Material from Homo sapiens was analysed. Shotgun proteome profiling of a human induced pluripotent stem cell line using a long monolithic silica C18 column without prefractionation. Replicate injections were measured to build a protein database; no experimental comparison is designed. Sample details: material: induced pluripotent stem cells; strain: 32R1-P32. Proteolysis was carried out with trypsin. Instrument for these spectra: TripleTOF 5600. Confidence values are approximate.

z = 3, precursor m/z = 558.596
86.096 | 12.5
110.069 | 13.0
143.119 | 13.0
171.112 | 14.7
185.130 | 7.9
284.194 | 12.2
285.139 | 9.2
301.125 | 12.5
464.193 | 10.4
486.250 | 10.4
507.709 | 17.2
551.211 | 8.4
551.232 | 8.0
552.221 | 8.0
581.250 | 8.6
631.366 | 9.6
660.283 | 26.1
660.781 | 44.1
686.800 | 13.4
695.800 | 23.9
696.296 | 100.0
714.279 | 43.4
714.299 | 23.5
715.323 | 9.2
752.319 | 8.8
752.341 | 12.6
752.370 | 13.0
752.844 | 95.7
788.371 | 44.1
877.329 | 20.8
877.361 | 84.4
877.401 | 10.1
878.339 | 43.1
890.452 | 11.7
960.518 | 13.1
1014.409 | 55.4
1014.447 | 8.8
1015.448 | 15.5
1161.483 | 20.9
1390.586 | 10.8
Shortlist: {"VALAGTFHYYSC(cam)ER": "very high"}
Modifications: carbamidomethylation on C12
Monoisotopic mass: 1672.7668 Da
Protein's organism: Homo sapiens
Precursor neutral mass: 1672.766 Da
Order taken from the database: V1-A2, G5-T6, C12-R14
Fragment assignments:
86.096,imm. L/I
110.069,imm. H
143.119,a(2)
171.112,b(2)
185.130,internal AL
284.194,b(3)
464.193,y(3)
507.709,y(7)^2+
551.232,y(4)
581.250,y(8)^2+
660.283,y(10)^2+
686.800,y(11)-H2O^2+
695.800,y(11)^2+
714.279,y(5)
752.341,y(12)^2+
877.361,y(6)
1014.409,y(7)
1161.483,y(8)
1390.586,y(11)